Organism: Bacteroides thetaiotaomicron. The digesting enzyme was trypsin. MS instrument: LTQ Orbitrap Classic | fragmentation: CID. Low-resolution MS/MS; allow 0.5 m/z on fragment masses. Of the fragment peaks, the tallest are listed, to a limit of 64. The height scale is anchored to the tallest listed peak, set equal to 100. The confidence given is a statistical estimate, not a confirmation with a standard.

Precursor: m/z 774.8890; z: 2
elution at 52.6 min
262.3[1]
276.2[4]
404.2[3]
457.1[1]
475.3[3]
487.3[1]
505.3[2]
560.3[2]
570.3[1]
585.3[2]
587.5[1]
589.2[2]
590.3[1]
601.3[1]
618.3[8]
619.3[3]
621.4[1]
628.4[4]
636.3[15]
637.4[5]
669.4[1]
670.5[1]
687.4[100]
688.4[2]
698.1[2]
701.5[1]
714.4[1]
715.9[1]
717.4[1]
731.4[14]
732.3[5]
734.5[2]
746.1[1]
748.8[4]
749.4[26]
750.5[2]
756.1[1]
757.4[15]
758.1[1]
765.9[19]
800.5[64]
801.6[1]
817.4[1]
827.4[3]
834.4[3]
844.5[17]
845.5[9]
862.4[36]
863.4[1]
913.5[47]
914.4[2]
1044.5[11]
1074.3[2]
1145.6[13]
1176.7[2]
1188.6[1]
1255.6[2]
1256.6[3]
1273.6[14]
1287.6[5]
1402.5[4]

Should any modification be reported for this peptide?
None.

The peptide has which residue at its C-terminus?
It is lysine (K).

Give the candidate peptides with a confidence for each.
* FQQTMILPDNVDK - very strong, 99%

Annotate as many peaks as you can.
276.2 is b_2, 404.2 is b_3, 475.3 is y_4, 505.3 is b_4, 618.3 is b_5-H2O, 628.4 is y_11-H2O++, 636.3 is b_5, 687.4 is y_6, 688.4 is y_6 isotope, 731.4 is b_6-H2O, 749.4 is b_6, 750.5 is b_6 isotope, 765.9 is precursor-H2O++, 800.5 is y_7, 801.6 is y_7 isotope, 834.4 is a_7, 844.5 is b_7-H2O, 862.4 is b_7, 863.4 is b_7 isotope, 913.5 is y_8, 914.4 is y_8 isotope, 1044.5 is y_9, 1145.6 is y_10, 1256.6 is y_11-NH3, 1273.6 is y_11, 1287.6 is b_11, 1402.5 is b_12